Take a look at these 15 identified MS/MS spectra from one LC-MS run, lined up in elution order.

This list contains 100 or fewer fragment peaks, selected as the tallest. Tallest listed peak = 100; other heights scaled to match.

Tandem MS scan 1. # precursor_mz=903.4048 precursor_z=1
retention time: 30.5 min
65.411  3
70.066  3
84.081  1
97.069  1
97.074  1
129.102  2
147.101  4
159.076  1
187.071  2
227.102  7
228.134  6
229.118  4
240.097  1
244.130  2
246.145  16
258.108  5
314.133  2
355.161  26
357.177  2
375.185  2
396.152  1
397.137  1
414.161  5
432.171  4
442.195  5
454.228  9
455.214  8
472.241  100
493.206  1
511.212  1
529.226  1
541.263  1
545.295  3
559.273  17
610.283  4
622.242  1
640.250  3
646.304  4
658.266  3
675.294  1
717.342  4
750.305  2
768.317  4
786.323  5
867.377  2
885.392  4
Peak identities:
70.066  imm. P
159.076  a2
187.071  b2
227.102  internal PE
228.134  y2-H2O
246.145  y2
258.108  b3
314.133  internal SPE
355.161  internal PEQ
357.177  y3-H2O
375.185  y3
414.161  b5-H2O
432.171  b5
442.195  internal SPEQ
454.228  y4-H2O
455.214  y4-NH3
472.241  y4
511.212  b6-H2O
529.226  b6
541.263  y5-H2O
559.273  y5
640.250  b7-H2O
646.304  y6
658.266  b7
717.342  y7
768.317  b8-H2O
786.323  b8
885.392  precursor-H2O
ID: GEASSPEQV [0.99]
Mods: none; Explained intensity: 88%; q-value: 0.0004; Order not shown by the fragments: G1-E2

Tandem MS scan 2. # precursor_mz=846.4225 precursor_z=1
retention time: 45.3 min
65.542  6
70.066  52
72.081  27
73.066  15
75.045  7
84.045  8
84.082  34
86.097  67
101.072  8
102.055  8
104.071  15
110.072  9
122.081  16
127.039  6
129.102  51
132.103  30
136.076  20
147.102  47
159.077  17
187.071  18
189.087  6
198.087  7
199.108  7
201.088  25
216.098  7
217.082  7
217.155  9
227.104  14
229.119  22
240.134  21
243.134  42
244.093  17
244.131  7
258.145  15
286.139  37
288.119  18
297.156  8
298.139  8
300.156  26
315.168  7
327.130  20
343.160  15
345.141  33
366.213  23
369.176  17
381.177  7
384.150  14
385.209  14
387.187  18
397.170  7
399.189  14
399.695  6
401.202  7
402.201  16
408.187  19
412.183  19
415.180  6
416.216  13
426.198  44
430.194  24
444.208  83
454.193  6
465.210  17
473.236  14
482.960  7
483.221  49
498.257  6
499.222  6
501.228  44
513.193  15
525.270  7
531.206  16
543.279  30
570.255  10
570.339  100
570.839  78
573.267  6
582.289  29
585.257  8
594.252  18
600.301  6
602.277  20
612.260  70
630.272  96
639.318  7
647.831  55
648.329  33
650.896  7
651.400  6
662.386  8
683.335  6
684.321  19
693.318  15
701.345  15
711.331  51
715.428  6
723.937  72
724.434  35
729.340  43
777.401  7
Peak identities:
72.081  imm. V
84.045  imm. E-H2O
102.055  imm. E
159.077  a2
187.071  b2
198.087  internal GSA-H2O
216.098  internal GSA
217.155  y2
258.145  a3
286.139  b3
288.119  internal SAE
300.156  internal AEV
315.168  a4
343.160  b4
345.141  internal GSAE
387.187  internal SAEV
402.201  a5
412.183  b5-H2O
430.194  b5
473.236  a6
483.221  b6-H2O
501.228  b6
543.279  y6-H2O
602.277  a7
612.260  b7-H2O
630.272  b7
701.345  a8
711.331  b8-H2O
729.340  b8
ID: GEVGSAEVV [0.99]
Mods: none; Explained intensity: 34%; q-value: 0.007; Order not shown by the fragments: G1-E2

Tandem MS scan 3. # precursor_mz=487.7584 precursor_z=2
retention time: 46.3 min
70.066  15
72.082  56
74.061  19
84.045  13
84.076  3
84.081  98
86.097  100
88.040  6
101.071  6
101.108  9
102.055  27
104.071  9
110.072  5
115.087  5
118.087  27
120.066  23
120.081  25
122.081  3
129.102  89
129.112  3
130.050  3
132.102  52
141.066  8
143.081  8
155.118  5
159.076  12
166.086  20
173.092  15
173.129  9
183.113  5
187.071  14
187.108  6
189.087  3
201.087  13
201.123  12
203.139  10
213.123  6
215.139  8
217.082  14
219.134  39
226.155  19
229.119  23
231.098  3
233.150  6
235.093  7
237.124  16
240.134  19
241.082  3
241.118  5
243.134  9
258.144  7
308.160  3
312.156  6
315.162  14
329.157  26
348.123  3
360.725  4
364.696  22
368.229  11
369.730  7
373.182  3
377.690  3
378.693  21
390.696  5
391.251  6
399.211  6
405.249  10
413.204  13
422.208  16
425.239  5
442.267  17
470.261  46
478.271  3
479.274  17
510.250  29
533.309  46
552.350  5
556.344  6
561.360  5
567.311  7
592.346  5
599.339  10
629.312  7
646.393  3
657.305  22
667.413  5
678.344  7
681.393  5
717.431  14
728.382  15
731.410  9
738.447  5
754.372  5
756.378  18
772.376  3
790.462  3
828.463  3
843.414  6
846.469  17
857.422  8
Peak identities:
72.082  imm. V
84.045  imm. E-H2O
86.097  imm. L/I
102.055  imm. E
110.072  imm. H
120.081  imm. F
129.112  imm. R
132.102  y1
189.087  a2
201.123  y2-H2O
217.082  b2
219.134  y2
329.157  b5++
373.182  b3
378.693  b6++
413.204  b7-H2O++
422.208  b7++
510.250  b4
629.312  a5
657.305  b5
728.382  a6
756.378  b6
843.414  b7
ID: SERHFVSL [0.98]
Mods: none; Explained intensity: 36%; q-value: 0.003; Order not shown by the fragments: S1-E2
Probable second peptide in the scan: KEALPKAAF [z=2] - y1 166.086, y2 237.124, b2 258.144, y3 308.160, b4 442.267, y5 533.309, y6 646.393, b6 667.413, y7 717.431, b7 738.447, y8 846.469

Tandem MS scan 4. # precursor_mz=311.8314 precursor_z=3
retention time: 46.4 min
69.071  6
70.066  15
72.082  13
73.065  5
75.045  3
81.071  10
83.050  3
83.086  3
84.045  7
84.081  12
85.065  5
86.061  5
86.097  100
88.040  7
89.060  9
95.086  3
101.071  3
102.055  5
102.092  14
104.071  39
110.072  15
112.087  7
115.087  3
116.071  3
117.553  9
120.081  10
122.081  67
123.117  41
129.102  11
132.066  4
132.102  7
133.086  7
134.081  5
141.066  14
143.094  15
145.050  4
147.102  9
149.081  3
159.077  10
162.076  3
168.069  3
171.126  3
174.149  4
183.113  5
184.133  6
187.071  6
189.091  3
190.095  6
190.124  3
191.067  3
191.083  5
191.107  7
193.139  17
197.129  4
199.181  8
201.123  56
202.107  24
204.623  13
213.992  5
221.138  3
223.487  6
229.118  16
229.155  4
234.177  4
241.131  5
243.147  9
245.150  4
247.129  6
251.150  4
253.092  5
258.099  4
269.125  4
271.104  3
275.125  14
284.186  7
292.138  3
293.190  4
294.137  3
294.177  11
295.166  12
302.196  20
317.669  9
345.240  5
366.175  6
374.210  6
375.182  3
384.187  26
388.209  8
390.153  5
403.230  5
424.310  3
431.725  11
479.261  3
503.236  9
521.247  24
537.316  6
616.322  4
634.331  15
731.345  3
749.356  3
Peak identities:
86.097  imm. L/I
88.040  imm. D
110.072  imm. H
132.102  y1
159.077  a2
187.071  b2
229.118  y2-H2O
247.129  y2
317.669  y5++
366.175  y3-H2O
374.210  y6++
384.187  y3
388.209  internal IHH
390.153  internal HHD
431.725  y7++
479.261  internal DLIH
503.236  y4-H2O
521.247  y4
616.322  y5-H2O
634.331  y5
ID: ADLIHHDL [0.99]
Mods: none; Explained intensity: 29%; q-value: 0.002; Order not shown by the fragments: none

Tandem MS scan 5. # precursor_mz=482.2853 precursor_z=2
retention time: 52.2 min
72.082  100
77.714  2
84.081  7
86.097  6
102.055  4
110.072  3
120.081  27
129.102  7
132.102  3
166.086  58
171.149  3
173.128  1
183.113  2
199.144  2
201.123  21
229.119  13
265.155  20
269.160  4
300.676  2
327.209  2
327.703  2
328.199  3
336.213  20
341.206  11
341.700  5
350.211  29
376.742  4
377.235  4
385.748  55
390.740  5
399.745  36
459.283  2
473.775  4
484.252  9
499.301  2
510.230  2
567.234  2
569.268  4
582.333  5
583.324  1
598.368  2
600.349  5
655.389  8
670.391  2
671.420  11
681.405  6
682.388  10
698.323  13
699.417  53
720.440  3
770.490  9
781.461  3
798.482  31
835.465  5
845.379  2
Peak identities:
72.082  imm. V
84.081  imm. K-NH3
120.081  imm. F
166.086  y1
171.149  internal VV-CO
173.128  internal VT-CO
183.113  internal VT-H2O
199.144  internal VV
201.123  internal VT
265.155  y2
300.676  b5++
341.206  b6-H2O++
341.700  b6-NH3++
350.211  b6++
390.740  b7-H2O++
399.745  b7++
473.775  precursor-NH3++
499.301  b4
582.333  b5-H2O
583.324  b5-NH3
600.349  b5
671.420  a6
681.405  b6-H2O
682.388  b6-NH3
699.417  b6
720.440  y6
770.490  a7
781.461  b7-NH3
798.482  b7
835.465  y7
ID: KDRVTVVF [0.99]
Mods: none; Explained intensity: 73%; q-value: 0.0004; Order not shown by the fragments: R3-V4

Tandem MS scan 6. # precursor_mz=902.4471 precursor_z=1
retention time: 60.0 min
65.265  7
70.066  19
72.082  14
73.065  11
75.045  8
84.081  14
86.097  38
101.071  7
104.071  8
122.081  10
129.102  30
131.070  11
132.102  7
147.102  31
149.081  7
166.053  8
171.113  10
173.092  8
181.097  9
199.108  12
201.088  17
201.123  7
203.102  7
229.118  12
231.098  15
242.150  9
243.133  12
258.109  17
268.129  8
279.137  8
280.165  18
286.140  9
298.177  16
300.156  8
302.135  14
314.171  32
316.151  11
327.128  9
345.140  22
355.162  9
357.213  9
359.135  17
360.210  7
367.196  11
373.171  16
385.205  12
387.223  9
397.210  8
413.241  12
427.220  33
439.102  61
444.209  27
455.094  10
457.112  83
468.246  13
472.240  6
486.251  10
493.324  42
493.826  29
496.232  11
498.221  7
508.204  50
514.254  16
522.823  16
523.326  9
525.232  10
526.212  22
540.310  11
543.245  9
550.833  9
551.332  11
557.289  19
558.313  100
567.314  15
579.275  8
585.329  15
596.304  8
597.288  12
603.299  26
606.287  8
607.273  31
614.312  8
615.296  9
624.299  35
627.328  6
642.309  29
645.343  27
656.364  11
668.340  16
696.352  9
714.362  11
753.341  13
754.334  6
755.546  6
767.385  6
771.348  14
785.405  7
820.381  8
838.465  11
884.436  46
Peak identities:
70.066  imm. P
72.082  imm. V
86.097  imm. L/I
101.071  a1
132.102  y1
243.133  y2-H2O
258.109  b2
268.129  internal SPT-H2O
280.165  internal PTV-H2O
286.140  internal SPT
298.177  internal PTV
345.140  b3
360.210  y3
385.205  internal SPTV
427.220  internal PTVE
525.232  b5-H2O
526.212  b5-NH3
543.245  b5
558.313  y5
614.312  a6
624.299  b6-H2O
627.328  y6-H2O
642.309  b6
645.343  y6
753.341  b7-H2O
754.334  b7-NH3
771.348  b7
884.436  precursor-H2O
ID: QESPTVEL [0.98]
Mods: none; Explained intensity: 34%; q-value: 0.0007; Order not shown by the fragments: Q1-E2, P4-T5

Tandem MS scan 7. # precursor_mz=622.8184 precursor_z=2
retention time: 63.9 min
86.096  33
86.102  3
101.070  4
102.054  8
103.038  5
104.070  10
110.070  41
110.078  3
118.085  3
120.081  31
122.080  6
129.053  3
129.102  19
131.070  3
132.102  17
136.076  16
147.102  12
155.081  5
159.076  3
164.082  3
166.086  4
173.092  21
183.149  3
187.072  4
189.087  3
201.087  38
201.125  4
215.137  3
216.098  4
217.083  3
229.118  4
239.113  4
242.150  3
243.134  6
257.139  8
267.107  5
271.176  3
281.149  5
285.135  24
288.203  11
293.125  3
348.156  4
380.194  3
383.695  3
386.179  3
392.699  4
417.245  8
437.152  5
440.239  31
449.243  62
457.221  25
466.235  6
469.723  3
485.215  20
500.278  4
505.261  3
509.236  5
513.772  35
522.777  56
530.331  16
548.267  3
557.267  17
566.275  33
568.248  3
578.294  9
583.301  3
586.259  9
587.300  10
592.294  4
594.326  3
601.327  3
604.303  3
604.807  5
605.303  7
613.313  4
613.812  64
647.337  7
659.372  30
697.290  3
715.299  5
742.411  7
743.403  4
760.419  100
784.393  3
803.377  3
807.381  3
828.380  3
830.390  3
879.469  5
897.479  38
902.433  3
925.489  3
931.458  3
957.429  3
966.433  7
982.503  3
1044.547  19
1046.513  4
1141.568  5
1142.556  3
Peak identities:
86.096  imm. L/I
102.054  imm. E
110.070  imm. H
120.081  imm. F
132.102  y1
173.092  a2
201.087  b2
215.137  internal EL-CO
239.113  internal HT
243.134  internal EL
257.139  internal FH-CO
271.176  y2-NH3
285.135  internal FH
288.203  y2
348.156  b3
386.179  internal FHT
417.245  y3
440.239  y7-H2O++
449.243  y7++
457.221  a4
485.215  b4
513.772  y8-H2O++
522.777  y8++
530.331  y4
548.267  b9-H2O++
557.267  b9++
568.248  b5-H2O
578.294  y9-H2O++
586.259  b5
587.300  y9++
613.812  precursor-H2O++
659.372  y5
697.290  b6-H2O
715.299  b6
742.411  y6-H2O
760.419  y6
828.380  b7
879.469  y7-H2O
897.479  y7
957.429  b8
1044.547  y8
ID: AEFHTELERL [0.99]
Mods: none; Explained intensity: 74%; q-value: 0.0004; Order not shown by the fragments: none

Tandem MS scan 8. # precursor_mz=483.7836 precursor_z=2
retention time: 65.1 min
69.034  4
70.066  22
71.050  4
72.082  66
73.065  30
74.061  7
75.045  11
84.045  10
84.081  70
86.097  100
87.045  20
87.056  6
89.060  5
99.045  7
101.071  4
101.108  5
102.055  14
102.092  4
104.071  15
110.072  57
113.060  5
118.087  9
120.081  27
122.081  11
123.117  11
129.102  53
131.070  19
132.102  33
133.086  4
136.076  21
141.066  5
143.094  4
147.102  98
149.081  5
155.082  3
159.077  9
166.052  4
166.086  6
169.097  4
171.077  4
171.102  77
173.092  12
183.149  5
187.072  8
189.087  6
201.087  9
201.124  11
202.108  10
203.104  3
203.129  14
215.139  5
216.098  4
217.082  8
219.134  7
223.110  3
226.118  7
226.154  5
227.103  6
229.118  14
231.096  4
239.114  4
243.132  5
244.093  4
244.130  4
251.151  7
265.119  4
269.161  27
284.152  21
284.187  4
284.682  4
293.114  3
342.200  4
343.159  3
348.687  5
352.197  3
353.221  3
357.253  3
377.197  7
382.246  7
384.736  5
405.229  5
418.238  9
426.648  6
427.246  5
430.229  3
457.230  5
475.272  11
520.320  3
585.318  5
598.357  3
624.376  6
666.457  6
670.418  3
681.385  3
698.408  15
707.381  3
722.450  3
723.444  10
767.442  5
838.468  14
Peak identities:
72.082  imm. V
84.045  imm. E-H2O
84.081  imm. K-NH3
86.097  imm. L/I
101.108  a1
102.055  imm. E
110.072  imm. H
132.102  y1
226.118  b2-H2O
227.103  b2-NH3
244.130  b2
251.151  y2-H2O
269.161  y2
342.200  internal VEI
353.221  y6-H2O++
382.246  y3
418.238  b7++
457.230  internal DVEI
475.272  precursor-NH3++
585.318  b5
624.376  y5
670.418  a6
681.385  b6-NH3
698.408  b6
723.444  y6
838.468  y7
ID: KDVEILHL [0.99]
Mods: none; Explained intensity: 39%; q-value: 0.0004; Order not shown by the fragments: E4-I5

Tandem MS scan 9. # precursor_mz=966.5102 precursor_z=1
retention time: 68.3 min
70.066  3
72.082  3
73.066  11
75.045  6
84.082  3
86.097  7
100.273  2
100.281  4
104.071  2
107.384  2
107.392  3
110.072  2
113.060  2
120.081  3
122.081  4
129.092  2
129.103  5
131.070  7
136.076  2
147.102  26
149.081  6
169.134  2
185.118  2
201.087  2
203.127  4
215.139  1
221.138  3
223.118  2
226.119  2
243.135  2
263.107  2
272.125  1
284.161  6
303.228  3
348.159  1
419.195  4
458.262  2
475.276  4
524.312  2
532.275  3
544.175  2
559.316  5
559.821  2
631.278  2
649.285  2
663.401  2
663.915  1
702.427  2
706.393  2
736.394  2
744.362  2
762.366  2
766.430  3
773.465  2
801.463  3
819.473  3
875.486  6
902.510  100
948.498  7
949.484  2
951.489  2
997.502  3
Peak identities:
86.097  imm. L/I
120.081  imm. F
201.087  b2
348.159  b3
419.195  b4
532.275  b5
702.427  y6-CH4SO
766.430  y6
773.465  a7
801.463  b7
902.510  precursor-CH4SO
948.498  precursor-H2O
949.484  precursor-NH3
ID: AEFAILRM[+15.9949] [0.90]
Mods: oxidation on M8; Explained intensity: 45%; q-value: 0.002; Order not shown by the fragments: A1-E2, L6-R7

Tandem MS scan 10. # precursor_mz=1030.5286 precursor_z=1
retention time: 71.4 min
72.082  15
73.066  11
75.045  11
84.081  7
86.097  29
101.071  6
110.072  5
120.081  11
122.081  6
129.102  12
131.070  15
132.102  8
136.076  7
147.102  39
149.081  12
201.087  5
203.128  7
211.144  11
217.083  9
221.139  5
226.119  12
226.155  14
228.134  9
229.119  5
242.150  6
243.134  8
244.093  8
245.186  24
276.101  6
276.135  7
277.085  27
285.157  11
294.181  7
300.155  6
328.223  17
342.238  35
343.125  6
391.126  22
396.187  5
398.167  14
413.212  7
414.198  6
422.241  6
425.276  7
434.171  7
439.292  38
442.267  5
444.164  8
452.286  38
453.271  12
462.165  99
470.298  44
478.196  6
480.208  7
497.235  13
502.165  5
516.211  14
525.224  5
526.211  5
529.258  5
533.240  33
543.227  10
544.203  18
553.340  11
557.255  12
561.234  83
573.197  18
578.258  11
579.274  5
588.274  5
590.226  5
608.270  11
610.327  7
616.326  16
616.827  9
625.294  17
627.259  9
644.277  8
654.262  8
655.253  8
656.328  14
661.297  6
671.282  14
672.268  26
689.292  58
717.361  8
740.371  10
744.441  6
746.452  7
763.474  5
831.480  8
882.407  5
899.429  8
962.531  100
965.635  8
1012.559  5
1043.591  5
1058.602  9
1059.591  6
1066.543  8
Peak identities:
72.082  imm. V
86.097  imm. L/I
101.071  imm. Q
132.102  y1
245.186  y2
277.085  b2
285.157  internal NAV
342.238  y3
391.126  b3
398.167  b4-CH4SO
413.212  internal NAVQ
414.198  internal ENAV
434.171  a4
452.286  y4-H2O
453.271  y4-NH3
462.165  b4
470.298  y4
497.235  b5-CH4SO
533.240  a5
543.227  b5-H2O
544.203  b5-NH3
561.234  b5
625.294  b6-CH4SO
661.297  a6
671.282  b6-H2O
672.268  b6-NH3
689.292  b6
882.407  b8-NH3
899.429  b8
ID: M[+15.9949]ENAVQPLL [0.99]
Mods: oxidation on M1; Explained intensity: 48%; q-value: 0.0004; Order not shown by the fragments: M1-E2

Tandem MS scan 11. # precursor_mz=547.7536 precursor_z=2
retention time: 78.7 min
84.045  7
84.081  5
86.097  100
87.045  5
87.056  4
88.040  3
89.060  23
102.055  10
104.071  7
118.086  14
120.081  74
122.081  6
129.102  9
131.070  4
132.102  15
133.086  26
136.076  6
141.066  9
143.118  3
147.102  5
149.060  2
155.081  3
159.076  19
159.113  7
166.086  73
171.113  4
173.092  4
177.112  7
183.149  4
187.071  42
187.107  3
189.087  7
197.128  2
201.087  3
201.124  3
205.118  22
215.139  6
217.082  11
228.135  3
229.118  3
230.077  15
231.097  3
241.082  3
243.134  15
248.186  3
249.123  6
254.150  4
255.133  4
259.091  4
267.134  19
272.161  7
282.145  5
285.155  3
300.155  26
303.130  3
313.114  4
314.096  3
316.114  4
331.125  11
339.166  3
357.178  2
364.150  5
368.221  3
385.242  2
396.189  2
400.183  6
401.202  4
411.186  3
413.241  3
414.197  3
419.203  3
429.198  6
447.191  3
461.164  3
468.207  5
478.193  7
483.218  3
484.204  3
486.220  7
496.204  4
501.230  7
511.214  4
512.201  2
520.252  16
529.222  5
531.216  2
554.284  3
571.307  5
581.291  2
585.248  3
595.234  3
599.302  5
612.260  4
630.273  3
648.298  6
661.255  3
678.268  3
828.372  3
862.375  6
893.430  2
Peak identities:
84.045  imm. E-H2O
86.097  imm. L/I
87.056  imm. N
88.040  imm. D
102.055  imm. E
120.081  imm. F
143.118  internal GL-CO
159.076  a2
166.086  y1
171.113  internal GL
187.071  b2
189.087  internal DT-CO
215.139  internal EI-CO
217.082  internal DT
228.135  internal LN
230.077  internal ND
243.134  internal EI
249.123  y2-H2O
267.134  y2
272.161  a3
282.145  b3-H2O
285.155  internal GLN
300.155  b3
313.114  internal NDT-H2O
331.125  internal NDT
364.150  y3-H2O
400.183  internal GLND
401.202  a4
411.186  b4-H2O
413.241  internal IEGL
414.197  internal EGLN
429.198  b4
468.207  b5-H2O
478.193  y4-H2O
486.220  b5
496.204  y4
571.307  a6
581.291  b6-H2O
599.302  b6
648.298  y6-H2O
828.372  b8
ID: GEIEGLNDTF [0.99]
Mods: none; Explained intensity: 63%; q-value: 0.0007; Order not shown by the fragments: G1-E2, N7-D8

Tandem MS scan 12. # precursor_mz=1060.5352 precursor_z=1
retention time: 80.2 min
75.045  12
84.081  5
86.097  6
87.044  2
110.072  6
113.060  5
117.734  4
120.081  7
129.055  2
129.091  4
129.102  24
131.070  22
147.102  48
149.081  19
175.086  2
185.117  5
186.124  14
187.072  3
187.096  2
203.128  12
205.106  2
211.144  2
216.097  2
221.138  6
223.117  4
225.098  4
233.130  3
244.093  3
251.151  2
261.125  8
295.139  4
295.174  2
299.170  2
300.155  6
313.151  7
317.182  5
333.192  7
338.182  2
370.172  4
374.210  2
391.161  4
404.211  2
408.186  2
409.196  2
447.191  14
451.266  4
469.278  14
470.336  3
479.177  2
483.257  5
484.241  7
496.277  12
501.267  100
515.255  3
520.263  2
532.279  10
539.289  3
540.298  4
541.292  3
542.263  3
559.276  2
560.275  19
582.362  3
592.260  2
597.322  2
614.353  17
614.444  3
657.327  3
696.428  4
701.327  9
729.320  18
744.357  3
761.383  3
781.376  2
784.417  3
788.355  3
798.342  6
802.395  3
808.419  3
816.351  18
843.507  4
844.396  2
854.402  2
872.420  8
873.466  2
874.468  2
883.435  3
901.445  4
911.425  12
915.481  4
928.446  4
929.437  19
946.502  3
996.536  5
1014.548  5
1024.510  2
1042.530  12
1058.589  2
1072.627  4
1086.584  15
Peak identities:
86.097  imm. L/I
187.072  b2
295.139  internal PSQ-H2O
299.170  y3-H2O
300.155  b3
313.151  internal PSQ
317.182  y3
370.172  internal PSQG
374.210  internal LM[+15.9949]L
404.211  y4
447.191  b4
483.257  y5-H2O
484.241  y5-NH3
496.277  b5-CH4SO
501.267  y5
532.279  a5
542.263  b5-H2O
560.275  b5
597.322  y6-NH3
614.353  y6
657.327  b6
744.357  b7
761.383  y7
808.419  b8-CH4SO
854.402  b8-H2O
872.420  b8
874.468  y8
901.445  a9
911.425  b9-H2O
929.437  b9
996.536  precursor-CH4SO
1042.530  precursor-H2O
ID: GELM[+15.9949]LPSQGL [0.99]
Mods: oxidation on M4; Explained intensity: 42%; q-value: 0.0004; Order not shown by the fragments: G1-E2

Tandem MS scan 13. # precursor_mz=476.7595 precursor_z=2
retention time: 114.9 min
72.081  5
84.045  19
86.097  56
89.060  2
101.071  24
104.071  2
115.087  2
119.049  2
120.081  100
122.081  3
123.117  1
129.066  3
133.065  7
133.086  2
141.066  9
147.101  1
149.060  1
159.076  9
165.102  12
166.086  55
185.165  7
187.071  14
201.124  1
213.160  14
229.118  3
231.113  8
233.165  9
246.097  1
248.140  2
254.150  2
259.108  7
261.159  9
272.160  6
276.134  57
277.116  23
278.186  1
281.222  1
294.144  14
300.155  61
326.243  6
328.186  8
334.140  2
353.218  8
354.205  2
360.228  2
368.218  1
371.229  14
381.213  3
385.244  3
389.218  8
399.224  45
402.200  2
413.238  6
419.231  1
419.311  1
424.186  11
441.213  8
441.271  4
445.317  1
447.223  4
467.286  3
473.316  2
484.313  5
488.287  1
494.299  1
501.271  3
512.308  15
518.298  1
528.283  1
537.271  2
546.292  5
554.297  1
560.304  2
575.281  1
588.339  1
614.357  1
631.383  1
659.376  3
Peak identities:
72.081  imm. V
84.045  imm. Q-NH3
86.097  imm. L/I
101.071  imm. Q
120.081  imm. F
159.076  a2
166.086  y1
185.165  internal LV-CO
187.071  b2
201.124  internal DL-CO
213.160  internal LV
229.118  internal DL
233.165  internal IF-CO
261.159  internal IF
272.160  a3
276.134  y2-H2O
277.116  y2-NH3
294.144  y2
300.155  b3
326.243  internal LVI
328.186  internal DLV
360.228  internal VIF
371.229  a4
381.213  b4-H2O
389.218  internal IFQ
399.224  b4
424.186  y3-NH3
441.213  y3
441.271  internal DLVI
484.313  a5
488.287  internal VIFQ
494.299  b5-H2O
512.308  b5
537.271  y4-NH3
554.297  y4
631.383  a6
659.376  b6
ID: ADLVIFQF [0.99]
Mods: none; Explained intensity: 84%; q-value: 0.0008; Order not shown by the fragments: A1-D2

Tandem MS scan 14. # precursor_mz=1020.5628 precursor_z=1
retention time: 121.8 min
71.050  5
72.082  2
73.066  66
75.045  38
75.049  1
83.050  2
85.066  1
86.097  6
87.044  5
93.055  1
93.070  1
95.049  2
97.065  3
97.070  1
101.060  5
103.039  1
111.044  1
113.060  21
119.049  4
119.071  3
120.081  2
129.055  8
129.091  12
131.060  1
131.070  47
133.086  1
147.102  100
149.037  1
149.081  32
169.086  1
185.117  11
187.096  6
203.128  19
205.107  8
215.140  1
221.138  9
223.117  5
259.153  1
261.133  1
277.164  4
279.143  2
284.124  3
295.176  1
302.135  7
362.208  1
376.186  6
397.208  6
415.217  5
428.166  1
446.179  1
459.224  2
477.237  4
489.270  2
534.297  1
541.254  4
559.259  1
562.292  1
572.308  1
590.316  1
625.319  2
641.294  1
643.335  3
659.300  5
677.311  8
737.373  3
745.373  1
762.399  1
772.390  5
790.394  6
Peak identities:
72.082  imm. V
86.097  imm. L/I
120.081  imm. F
302.135  b3
397.208  b4-H2O
415.217  b4
659.300  b6-H2O
677.311  b6
762.399  a7
772.390  b7-H2O
790.394  b7
ID: AETLFDILV [0.90]
Mods: none; Explained intensity: 10%; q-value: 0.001; Order not shown by the fragments: A1-T3, F5-D6, L8-V9

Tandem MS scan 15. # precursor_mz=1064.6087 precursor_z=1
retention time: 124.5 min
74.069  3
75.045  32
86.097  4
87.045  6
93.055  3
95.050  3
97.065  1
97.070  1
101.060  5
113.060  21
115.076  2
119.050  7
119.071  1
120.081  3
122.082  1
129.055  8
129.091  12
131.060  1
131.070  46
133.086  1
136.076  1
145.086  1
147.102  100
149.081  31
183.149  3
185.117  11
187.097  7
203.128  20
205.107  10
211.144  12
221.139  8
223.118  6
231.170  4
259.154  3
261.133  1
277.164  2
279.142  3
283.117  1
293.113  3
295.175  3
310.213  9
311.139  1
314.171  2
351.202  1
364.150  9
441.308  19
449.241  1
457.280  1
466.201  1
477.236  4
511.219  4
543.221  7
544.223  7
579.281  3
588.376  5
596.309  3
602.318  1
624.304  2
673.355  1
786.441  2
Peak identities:
86.097  imm. L/I
120.081  imm. F
136.076  imm. Y
231.170  y2
293.113  b2
364.150  b3
441.308  y4
449.241  a4
477.236  b4
588.376  y5
596.309  a5
624.304  b5
ID: YEALFPLVL [0.90]
Mods: none; Explained intensity: 12%; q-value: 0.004; Order not shown by the fragments: Y1-E2, P6-L7, V8-L9

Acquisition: This sample is of Homo sapiens origin. HLA class I peptides immunopurified from 1x10^9 cells with W6/32 antibody, eluted with 1% TFA, 5 kDa filtered; Reprosil C18-Aqua capillary column, 180 min 7-40% acetonitrile gradient, Q Exactive Plus data-dependent MS/MS. The peptides were not produced by a protease digestion step. Spectra were acquired by HCD fragmentation.